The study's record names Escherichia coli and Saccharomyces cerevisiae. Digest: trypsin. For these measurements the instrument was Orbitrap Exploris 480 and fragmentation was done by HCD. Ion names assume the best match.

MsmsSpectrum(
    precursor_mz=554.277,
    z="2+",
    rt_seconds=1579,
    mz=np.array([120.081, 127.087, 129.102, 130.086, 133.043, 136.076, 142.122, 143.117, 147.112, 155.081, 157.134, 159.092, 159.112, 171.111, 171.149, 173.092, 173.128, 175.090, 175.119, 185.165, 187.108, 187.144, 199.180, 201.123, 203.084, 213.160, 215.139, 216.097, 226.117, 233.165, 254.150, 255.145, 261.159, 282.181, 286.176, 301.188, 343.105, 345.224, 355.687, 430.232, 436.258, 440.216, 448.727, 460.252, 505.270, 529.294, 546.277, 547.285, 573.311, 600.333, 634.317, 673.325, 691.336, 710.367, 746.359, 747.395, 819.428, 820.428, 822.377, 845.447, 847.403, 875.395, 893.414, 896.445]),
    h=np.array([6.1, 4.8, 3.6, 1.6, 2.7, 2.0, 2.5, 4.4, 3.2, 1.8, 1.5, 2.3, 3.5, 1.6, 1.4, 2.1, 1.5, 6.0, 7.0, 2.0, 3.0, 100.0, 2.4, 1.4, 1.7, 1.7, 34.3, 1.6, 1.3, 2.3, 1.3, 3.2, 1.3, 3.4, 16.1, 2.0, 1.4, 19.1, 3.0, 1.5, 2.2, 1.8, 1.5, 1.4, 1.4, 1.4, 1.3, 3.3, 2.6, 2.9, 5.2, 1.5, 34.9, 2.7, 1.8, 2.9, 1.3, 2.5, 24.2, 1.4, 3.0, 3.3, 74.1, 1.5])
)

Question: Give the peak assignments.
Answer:
y1 175.12
y3 345.22
y4 460.25
y5 547.29
y6 634.32
y7 691.34
y8 822.38
y9 893.41
b2 215.14
b3 286.18
y7-18 673.33
a2 187.14
internal GL-28 143.12
internal GL 171.11
internal AM-28 175.09
internal AM 203.08

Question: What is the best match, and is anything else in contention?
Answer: TIAMGSSDGLR
Confidence: secure, 99%

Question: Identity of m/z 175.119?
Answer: The peak at m/z 175.119 belongs to y1, i.e. the last residue (R), charge 1+.

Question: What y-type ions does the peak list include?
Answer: y1, y3, y4, y5, y6, y7, y8 and y9.

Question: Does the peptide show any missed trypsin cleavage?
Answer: Missed sites: 0.

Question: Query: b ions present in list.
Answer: b2 and b3.